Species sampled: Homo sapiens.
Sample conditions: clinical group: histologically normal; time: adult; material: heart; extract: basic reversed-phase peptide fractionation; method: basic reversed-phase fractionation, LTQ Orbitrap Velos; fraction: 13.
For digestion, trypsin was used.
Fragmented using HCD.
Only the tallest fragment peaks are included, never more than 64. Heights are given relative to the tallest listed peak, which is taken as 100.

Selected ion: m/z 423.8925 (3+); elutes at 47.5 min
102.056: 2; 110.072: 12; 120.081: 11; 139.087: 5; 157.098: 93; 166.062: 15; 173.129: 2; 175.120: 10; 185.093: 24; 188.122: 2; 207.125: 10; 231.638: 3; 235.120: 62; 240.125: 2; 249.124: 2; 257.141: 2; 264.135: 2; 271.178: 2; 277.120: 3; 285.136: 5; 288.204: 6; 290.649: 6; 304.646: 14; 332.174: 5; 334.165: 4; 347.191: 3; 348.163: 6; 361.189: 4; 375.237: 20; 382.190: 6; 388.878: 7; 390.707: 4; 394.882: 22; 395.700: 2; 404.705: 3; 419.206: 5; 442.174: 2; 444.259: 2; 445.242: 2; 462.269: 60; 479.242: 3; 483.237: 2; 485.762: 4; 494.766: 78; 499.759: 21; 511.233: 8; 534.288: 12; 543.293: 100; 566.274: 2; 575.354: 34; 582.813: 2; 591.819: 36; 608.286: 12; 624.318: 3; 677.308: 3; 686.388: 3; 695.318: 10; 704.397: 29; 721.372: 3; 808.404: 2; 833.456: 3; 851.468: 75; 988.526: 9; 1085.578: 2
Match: SPPHFELSSLR
Reliability: 99%
Not ruled out: -
Formula: C57H88N16O17; Theoretical neutral mass: 1268.6513 Da; Intensity explained: 90%; Protein: Titin (TTN, Q8WZ42); Position in protein: 33058-33068; Protein's organism: Homo sapiens; Residues the ladder does not order: none
Matched peaks:
175.120	y1
288.204	y2
375.237	y3
188.122	y3++
462.269	y4
231.638	y4++
575.354	y5
704.397	y6
851.468	y7
988.526	y8
494.766	y8++
1085.578	y9
543.293	y9++
591.819	y10++
394.882	y10+++
185.093	b2
419.206	b4
566.274	b5
695.318	b6
348.163	b6++
808.404	b7
404.705	b7++
271.178	y2-NH3
444.259	y4-H2O
445.242	y4-NH3
686.388	y6-H2O
833.456	y7-H2O
485.762	y8-H2O++
534.288	y9-H2O++
582.813	y10-H2O++
264.135	b3-H2O
677.308	b6-H2O
395.700	b7-H2O++
157.098	a2
207.125	internal PH-CO
235.120	internal PH
249.124	internal FE-CO
257.141	internal HF-CO
277.120	internal FE
285.136	internal HF
332.174	internal PPH
382.190	internal PHF
479.242	internal PPHF
511.233	internal PHFE
608.286	internal PPHFE
624.318	internal PHFEL
721.372	internal PPHFEL
102.056	immonium E
110.072	immonium H
120.081	immonium F